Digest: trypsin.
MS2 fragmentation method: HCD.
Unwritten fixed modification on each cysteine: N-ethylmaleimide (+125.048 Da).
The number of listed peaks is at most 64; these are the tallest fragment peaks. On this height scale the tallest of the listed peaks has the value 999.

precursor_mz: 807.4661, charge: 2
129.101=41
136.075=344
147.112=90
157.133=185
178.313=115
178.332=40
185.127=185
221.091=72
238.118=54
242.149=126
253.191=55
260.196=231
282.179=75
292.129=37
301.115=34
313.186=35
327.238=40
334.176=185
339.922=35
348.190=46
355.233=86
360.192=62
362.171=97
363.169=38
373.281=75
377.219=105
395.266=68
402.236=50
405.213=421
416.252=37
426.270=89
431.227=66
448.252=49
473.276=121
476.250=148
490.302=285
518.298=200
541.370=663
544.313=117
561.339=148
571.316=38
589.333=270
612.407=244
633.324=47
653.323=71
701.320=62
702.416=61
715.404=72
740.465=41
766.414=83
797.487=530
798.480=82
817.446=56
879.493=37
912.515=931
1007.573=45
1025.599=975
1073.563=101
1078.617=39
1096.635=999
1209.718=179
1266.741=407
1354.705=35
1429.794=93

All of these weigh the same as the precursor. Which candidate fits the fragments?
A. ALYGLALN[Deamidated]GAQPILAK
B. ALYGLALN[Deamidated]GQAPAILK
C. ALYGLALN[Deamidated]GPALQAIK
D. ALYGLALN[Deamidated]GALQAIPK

B, peptide ALYGLALN[Deamidated]GQAPAILK. b and y ions with a match: 19 for A, 22 for B, 18 for C and 17 for D.

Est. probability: 99%
What each peak is:
mz,ion
147.112,y1 +K
260.196,y2 +L
373.281,y3 +I
541.370,y5 +PA
612.407,y6 +A
740.465,y7 +Q
797.487,y8 +G
912.515,y9 +N[Deamidated]
1025.599,y10 +L
1096.635,y11 +A
1209.718,y12 +L
1266.741,y13 +G
1429.794,y14 +Y
715.404,y14²⁺
185.127,b2 +AL
348.190,b3 +Y
405.213,b4 +G
518.298,b5 +L
589.333,b6 +A
702.416,b7 +L
817.446,b8 +N[Deamidated]
1073.563,b11 +GQA
129.101,y1-H2O
448.252,y9-NH3²⁺
157.133,a2
377.219,a4
490.302,a5
561.339,a6
221.091,YG internal
242.149,GLA internal
282.179,PAI internal
301.115,N[Deamidated]GQ internal
334.176,LYG internal
355.233,GLAL internal
395.266,PAIL internal
136.075,immonium Y